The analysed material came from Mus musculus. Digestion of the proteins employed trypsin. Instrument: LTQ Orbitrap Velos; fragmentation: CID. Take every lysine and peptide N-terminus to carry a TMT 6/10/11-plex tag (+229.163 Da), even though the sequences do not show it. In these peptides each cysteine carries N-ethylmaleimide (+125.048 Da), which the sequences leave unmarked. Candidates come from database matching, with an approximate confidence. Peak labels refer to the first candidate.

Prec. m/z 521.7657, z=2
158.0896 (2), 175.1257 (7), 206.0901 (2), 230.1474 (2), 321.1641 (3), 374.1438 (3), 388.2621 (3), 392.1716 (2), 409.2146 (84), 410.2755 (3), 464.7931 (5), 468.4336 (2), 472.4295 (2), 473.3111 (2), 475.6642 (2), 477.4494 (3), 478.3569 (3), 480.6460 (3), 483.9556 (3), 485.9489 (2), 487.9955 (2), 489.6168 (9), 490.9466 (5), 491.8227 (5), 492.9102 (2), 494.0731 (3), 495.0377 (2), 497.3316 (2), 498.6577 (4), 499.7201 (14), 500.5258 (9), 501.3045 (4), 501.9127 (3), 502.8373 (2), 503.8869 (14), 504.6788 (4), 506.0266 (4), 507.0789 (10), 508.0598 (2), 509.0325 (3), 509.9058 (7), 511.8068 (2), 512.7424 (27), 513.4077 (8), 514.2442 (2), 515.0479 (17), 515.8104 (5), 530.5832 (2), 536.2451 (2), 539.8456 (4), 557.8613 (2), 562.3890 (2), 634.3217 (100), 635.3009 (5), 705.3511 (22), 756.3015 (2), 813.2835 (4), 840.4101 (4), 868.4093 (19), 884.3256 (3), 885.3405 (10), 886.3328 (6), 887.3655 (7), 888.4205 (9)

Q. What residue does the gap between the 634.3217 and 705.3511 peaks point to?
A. The gap is 71.0294, which matches alanine (A), residue mass 71.0371.

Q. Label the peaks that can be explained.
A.
634.3217,b4+
409.2146,y3+
512.7424,precursor-H2O++
705.3511,b5+
868.4093,b6+
175.1257,y1+
840.4101,a6+
321.1641,y2-NH3+
158.0896,y1-NH3+

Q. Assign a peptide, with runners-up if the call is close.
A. GTMDAYR
Confidence: highly likely, 85%
Alternative assignments: another sequence or form - less likely, 15%

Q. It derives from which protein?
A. Putative mitochondrial transporter UCP3 (Ucp3, P56501), residues 157 to 163.

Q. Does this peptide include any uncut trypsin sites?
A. No site was missed.

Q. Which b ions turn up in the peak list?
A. b4, b5 and b6.

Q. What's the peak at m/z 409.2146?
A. For m/z 409.2146, the assignment is y3+: the last 3 residues (AYR), charge 1+.